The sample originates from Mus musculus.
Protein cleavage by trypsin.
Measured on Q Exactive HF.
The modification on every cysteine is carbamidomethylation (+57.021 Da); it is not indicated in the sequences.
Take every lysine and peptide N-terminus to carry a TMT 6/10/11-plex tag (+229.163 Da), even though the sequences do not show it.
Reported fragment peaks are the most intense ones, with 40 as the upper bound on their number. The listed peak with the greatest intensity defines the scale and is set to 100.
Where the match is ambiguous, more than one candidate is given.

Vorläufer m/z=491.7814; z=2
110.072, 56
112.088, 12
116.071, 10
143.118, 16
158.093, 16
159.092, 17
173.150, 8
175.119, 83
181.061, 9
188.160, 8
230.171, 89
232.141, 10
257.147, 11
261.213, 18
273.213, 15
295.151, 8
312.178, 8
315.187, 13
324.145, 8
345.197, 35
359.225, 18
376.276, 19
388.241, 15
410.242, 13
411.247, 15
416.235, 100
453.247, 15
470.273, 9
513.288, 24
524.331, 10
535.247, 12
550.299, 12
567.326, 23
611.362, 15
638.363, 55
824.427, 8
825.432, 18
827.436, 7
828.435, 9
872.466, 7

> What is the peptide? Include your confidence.
- DAPPPTR: 0.95

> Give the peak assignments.
b2: 416.235
cleaved tag: 230.171
y1: 175.119
y6: 638.363
b1: 345.197
b3: 513.288
y5: 567.326
y1-NH3: 158.093
a2: 388.241
y4-NH3: 453.247
Imm-R-NH3: 112.088
y5-NH3: 550.299
y4: 470.273

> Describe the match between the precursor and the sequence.
The calculated value is m/z 491.7796, and the resulting error is +3.7 ppm.

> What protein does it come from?
U1 small nuclear ribonucleoprotein 70 kDa (Snrnp70, Q62376), residues 53 to 59.

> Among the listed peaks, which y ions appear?
y1, y4, y5 and y6.

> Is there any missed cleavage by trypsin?
Zero.